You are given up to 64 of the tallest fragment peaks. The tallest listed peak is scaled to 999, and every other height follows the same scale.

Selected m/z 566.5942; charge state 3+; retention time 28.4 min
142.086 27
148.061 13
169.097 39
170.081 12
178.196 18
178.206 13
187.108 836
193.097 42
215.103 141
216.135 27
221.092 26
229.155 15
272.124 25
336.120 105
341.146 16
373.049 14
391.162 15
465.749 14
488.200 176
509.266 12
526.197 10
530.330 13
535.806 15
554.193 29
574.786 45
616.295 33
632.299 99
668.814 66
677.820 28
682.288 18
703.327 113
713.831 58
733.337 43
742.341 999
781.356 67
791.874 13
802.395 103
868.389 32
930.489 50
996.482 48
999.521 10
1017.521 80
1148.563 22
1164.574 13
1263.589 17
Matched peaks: 148.06 (y(1) +E), 488.20 (y(5)), 616.30 (y(6) +K), 703.33 (y(7) +S), 802.40 (y(8) +V), 930.49 (y(9) +K), 465.75 (y(9) 2+), 1017.52 (y(10) +S), 509.27 (y(10) 2+), 1148.56 (y(11) +M), 574.79 (y(11) 2+), 1263.59 (y(12) +D), 632.30 (y(12) 2+), 713.83 (y(13) 2+ +Y), 742.34 (y(14) 2+ +G), 791.87 (y(15) 2+ +V), 215.10 (b(2) +DV), 272.12 (b(3) +G), 999.52 (y(10)-H2O), 733.34 (y(14)-H2O 2+), 187.11 (a(2)), 169.10 (int(PA)), 193.10 (int(GY-CO)), 216.14 (int(SK)), 221.09 (int(GY)), 336.12 (int(GYD)), 341.15 (int(PAGD))
Best candidate: DVGYDMSKVSKPAGDE, high
Explained intensity: 87%
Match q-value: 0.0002
Protein match: Uncharacterized protein (PHYPA_012035, A9U2E8)

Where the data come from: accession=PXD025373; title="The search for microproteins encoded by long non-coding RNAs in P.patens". Sample source (organism): Physcomitrium patens. Recorded for this sample: material: gametophore; extract: endogenous peptides. Sample preparation did not include digestion with a protease. For these measurements the instrument was Q Exactive HF and fragmentation was done by HCD.